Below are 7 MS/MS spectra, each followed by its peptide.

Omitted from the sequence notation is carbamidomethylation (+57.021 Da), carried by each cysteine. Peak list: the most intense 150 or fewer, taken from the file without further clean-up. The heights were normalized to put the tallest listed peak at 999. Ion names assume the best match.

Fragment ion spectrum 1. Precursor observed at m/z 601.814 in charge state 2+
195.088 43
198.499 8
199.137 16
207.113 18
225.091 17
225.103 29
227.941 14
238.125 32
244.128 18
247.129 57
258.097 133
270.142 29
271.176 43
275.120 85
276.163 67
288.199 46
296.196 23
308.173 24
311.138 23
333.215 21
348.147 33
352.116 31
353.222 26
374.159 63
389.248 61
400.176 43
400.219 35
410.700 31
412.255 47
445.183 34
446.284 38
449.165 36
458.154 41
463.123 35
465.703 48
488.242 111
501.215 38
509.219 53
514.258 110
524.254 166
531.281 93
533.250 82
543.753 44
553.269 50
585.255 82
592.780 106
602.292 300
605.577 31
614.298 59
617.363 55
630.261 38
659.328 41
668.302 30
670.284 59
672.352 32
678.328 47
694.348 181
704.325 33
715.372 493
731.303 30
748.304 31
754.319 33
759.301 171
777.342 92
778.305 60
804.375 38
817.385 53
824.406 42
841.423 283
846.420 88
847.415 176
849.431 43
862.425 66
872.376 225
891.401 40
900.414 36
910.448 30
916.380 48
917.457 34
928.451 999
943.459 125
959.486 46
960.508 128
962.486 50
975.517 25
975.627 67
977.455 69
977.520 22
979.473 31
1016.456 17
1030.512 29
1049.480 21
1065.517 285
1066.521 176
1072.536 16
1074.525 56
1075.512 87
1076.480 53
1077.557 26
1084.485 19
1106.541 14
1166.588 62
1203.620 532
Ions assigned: 276.163 y2 | 488.242 y4 | 846.420 y7 | 959.486 y8 | 1074.525 y9 | 244.128 b2 | 715.372 b6 | 374.159 y3-NH3 | 585.255 y5-NH3 | 910.448 b8-NH3
Possible peptides:
#1 KDLMLNPDTR 0.90
Molecular formula: C50H87N15O17S | Calculated mass: 1201.6125 Da | Bonds covered: 5 of 9 | Organism: Mus musculus | Precursor neutral mass: 1201.613 Da

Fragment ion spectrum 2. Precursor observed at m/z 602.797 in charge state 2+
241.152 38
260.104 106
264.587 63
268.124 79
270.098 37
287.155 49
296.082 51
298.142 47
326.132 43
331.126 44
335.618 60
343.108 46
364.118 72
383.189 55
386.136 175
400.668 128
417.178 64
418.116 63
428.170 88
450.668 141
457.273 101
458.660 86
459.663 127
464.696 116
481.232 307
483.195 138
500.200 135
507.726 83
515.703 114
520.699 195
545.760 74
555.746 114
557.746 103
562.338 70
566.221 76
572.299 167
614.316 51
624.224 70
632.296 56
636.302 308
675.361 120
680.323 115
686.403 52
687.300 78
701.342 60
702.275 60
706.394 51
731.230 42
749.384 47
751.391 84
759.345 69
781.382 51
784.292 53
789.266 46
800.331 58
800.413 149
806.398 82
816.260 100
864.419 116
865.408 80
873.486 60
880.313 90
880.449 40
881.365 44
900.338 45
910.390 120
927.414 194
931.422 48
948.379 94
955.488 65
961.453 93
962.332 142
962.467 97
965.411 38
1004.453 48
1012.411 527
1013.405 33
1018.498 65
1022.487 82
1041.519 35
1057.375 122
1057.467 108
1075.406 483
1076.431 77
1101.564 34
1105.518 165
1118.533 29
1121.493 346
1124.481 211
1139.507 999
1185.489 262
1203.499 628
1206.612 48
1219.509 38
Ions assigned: 636.302 y5 | 749.384 y6 | 864.419 y7 | 961.453 y8 | 481.232 y8++ | 1018.498 y9 | 1105.518 y10 | 457.273 y4-CH4SO | 572.299 y5-CH4SO | 800.413 y7-CH4SO | 1041.519 y10-CH4SO
Possible peptides:
#1 VSGPDLDM[Oxidation]NLK 0.90
Molecular formula: C50H85N13O19S | Calculated mass: 1203.5805 Da | Bonds covered: 6 of 10 | Organism: Mus musculus | Precursor neutral mass: 1203.579 Da

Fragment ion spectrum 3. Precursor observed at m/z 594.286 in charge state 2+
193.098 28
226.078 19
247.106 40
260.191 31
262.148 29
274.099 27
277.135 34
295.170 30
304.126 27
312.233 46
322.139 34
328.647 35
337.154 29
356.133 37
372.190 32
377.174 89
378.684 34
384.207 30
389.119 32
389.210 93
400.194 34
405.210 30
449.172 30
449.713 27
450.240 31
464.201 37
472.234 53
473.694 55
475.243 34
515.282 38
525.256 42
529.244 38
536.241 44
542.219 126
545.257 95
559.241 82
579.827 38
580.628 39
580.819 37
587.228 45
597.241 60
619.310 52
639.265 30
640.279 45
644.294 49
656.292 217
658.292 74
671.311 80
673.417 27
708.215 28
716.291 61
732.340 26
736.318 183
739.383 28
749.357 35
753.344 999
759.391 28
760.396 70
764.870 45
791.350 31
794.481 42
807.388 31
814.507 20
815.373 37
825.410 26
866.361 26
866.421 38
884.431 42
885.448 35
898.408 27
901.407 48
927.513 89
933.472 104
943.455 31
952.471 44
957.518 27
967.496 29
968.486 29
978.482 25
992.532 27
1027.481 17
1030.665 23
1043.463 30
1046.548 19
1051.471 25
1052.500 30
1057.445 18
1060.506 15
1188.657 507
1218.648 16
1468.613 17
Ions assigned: 262.148 y2 | 559.241 y4 | 656.292 y5 | 328.647 y5++ | 753.344 y6 | 377.174 y6++ | 866.421 y7 | 967.496 y8 | 322.139 b3 | 542.219 y4-NH3 | 639.265 y5-NH3 | 736.318 y6-NH3 | 475.243 y8-H2O++ | 304.126 b3-H2O | 193.098 a2
Possible peptides:
#1 GYTLPPHCSR 0.99
Molecular formula: C51H78N16O15S | Calculated mass: 1186.5553 Da | Bonds covered: 6 of 9 | Organism: Mus musculus | Precursor neutral mass: 1186.557 Da

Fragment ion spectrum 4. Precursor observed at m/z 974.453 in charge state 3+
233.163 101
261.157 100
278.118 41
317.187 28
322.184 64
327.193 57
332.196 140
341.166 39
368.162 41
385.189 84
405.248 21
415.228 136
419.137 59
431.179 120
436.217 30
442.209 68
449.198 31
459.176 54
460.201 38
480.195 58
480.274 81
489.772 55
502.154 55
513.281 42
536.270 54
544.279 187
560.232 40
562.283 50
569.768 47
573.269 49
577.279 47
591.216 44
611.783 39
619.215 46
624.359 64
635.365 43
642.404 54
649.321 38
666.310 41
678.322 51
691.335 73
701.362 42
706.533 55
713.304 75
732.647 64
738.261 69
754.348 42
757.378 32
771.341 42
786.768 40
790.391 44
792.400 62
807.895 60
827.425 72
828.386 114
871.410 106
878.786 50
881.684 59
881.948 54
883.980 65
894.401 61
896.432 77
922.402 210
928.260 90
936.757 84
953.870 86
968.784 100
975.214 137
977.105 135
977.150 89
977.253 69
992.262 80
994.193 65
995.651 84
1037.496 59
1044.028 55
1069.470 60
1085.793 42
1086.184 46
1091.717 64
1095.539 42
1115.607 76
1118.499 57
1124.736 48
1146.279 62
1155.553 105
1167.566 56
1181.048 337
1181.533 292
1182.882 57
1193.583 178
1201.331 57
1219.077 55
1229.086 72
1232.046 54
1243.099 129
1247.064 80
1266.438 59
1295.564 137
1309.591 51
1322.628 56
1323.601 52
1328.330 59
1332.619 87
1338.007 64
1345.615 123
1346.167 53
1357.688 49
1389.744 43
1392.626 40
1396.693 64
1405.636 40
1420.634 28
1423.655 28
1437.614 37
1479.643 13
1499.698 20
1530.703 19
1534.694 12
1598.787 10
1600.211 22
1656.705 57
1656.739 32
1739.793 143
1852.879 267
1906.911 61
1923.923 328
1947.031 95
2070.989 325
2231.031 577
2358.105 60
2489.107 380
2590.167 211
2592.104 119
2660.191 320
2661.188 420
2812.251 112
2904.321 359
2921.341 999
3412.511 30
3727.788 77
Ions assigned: 480.274 y4 | 757.378 y7 | 577.279 y10++ | 790.391 y14++ | 1739.793 y15 | 1852.879 y16 | 1923.923 y17 | 2070.989 y18 | 2231.031 y19 | 2489.107 y21 | 2590.167 y22 | 1295.564 y22++ | 936.757 y24+++ | 261.157 b2 | 332.196 b3 | 562.283 b5 | 691.335 b6 | 1069.470 b9 | 405.248 y3-H2O | 1906.911 y17-NH3 | 415.228 b4-H2O | 544.279 b5-H2O | 233.163 a2 | 968.784 parent-NH3+++ | 2921.341 parent | 431.179 int ATEE
Possible peptides:
#1 LFATEECFAICNQALQMHGGYGYLK 0.90
Molecular formula: C130H193N33O38S3 | Calculated mass: 2920.3346 Da | Bonds covered: 14 of 24 | Organism: Mus musculus | Precursor neutral mass: 2920.337 Da

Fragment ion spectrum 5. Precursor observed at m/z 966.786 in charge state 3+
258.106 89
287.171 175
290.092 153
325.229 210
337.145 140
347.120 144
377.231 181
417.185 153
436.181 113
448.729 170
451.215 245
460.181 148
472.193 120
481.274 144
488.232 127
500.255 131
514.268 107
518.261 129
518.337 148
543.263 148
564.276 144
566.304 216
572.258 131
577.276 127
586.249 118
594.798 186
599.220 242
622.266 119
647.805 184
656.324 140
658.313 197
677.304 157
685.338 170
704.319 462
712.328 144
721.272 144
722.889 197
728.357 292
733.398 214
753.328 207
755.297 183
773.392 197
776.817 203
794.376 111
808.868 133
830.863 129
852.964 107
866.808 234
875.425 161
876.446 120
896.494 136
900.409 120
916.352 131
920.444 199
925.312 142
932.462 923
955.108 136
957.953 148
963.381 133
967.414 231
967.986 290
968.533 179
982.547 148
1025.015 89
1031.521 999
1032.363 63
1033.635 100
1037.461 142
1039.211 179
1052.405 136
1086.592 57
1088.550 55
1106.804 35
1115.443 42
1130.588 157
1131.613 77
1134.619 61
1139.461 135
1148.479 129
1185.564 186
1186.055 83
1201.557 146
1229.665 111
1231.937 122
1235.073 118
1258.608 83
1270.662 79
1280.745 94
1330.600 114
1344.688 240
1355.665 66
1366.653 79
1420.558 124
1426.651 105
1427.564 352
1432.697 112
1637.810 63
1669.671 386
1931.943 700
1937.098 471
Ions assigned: 500.255 y4 | 728.357 y6 | 875.425 y7 | 932.462 y8 | 1031.521 y9 | 1130.588 y10 | 1229.665 y11 | 1344.688 y12 | 1148.479 b10 | 1669.671 b14
Possible peptides:
#1 EICQSCGKANCFVDVVVGFDISTHR 0.90
Molecular formula: C122H192N36O40S3 | Calculated mass: 2897.3259 Da | Bonds covered: 9 of 24 | Organism: Mus musculus | Precursor neutral mass: 2897.336 Da

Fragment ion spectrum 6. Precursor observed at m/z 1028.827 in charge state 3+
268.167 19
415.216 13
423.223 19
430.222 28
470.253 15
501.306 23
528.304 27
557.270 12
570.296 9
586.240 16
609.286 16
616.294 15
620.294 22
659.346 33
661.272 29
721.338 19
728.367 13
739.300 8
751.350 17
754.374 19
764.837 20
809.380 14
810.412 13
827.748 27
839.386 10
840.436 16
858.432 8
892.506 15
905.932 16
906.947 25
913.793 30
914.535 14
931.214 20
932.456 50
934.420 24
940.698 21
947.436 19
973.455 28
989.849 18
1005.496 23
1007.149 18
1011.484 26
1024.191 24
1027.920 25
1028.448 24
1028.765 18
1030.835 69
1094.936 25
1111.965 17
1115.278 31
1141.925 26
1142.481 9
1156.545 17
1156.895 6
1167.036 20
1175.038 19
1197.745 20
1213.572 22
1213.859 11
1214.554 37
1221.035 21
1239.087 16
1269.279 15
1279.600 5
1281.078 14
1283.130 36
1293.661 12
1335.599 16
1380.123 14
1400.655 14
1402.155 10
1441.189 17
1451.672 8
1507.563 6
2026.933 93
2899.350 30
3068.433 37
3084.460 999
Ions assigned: 423.223 y3 | 609.286 y5 | 905.932 y15++ | 2026.933 y17 | 1156.545 y19++ | 1213.572 y20++ | 1335.599 y22++ | 415.216 b4 | 528.304 b5 | 659.346 b6 | 268.167 b3-H2O | 3084.460 parent
Possible peptides:
#1 ALTELMNWVSEGKVQCHEYVTEGFEK 0.90
Molecular formula: C136H206N34O44S2 | Calculated mass: 3083.4369 Da | Bonds covered: 8 of 25 | Organism: Mus musculus | Precursor neutral mass: 3083.459 Da

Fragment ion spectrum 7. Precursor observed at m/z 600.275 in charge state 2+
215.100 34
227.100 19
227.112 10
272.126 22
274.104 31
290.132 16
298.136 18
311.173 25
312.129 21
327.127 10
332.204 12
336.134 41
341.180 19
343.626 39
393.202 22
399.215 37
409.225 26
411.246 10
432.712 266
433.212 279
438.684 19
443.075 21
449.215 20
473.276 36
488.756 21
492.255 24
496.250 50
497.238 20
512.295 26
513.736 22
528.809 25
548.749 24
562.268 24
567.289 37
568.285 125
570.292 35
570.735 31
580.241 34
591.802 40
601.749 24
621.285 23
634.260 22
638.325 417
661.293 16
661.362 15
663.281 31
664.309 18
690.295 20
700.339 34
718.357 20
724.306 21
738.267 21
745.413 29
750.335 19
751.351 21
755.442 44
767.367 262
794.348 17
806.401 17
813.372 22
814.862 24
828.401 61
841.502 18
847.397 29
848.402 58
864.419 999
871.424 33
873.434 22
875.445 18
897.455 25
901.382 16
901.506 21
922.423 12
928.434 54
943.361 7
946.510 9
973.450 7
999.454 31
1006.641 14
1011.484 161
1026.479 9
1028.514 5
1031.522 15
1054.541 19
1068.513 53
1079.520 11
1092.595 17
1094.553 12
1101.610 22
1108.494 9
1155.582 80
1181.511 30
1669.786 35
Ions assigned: 409.225 y3 | 496.250 y4 | 567.289 y5 | 638.325 y6 | 767.367 y7 | 864.419 y8 | 432.712 y8++ | 1011.484 y9 | 1068.513 y10 | 336.134 b3 | 750.335 y7-NH3 | 847.397 y8-NH3 | 497.238 y9-H2O++ | 227.100 int PE | 272.126 int EAA | 298.136 int PEA | 433.212 y8++ iso1
Possible peptides:
#1 MGFPEAASSFR 0.99
Molecular formula: C53H78N14O16S | Calculated mass: 1198.5441 Da | Bonds covered: 8 of 10 | Organism: Mus musculus | Precursor neutral mass: 1198.535 Da

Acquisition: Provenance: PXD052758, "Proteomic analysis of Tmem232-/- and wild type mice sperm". In terms of species, the sample is from Mus musculus. The digesting enzyme was trypsin. Which instrument? timsTOF Pro. These are deconvoluted peaks, so an ion of higher charge, the precursor included, can appear at its 1+ m/z.